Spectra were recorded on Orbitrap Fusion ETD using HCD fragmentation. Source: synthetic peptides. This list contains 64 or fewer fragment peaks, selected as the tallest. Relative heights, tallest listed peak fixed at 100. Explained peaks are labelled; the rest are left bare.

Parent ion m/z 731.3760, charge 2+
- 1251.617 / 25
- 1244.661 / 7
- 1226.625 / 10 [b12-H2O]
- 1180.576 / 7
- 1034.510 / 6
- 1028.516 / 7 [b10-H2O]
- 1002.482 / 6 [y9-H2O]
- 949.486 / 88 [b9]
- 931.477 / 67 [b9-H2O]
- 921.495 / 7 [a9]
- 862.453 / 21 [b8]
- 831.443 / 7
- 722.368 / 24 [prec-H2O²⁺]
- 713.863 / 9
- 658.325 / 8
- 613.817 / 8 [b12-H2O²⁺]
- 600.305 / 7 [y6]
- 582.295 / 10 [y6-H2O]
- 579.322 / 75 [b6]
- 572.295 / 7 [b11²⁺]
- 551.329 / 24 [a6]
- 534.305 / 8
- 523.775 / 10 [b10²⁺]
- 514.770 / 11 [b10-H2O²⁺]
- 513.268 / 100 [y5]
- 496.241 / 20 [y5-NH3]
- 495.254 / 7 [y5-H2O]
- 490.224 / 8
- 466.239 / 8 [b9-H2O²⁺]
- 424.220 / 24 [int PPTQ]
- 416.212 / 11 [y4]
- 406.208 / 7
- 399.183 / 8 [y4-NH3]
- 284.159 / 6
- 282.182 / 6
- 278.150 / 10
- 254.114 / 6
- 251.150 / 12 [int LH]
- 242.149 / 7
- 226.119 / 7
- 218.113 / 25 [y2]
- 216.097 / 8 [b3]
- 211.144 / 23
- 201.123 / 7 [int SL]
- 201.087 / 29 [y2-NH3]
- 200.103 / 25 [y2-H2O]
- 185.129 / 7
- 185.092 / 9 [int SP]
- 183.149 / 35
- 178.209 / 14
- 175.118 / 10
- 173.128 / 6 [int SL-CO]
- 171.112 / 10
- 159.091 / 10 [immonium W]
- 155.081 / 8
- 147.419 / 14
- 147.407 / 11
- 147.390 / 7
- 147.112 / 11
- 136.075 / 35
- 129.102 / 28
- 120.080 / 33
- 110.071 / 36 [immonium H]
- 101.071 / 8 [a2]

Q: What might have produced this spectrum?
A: GASLLHPWSPPTQA
Reliability: 99%
Not ruled out: n/a

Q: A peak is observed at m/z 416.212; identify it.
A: m/z 416.212 is assigned as y4, that is, the last 4 residues (PTQA), charge 1+.

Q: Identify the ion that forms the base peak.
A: mz=513.268; ion=y5; description=the last 5 residues (PPTQA), charge 1+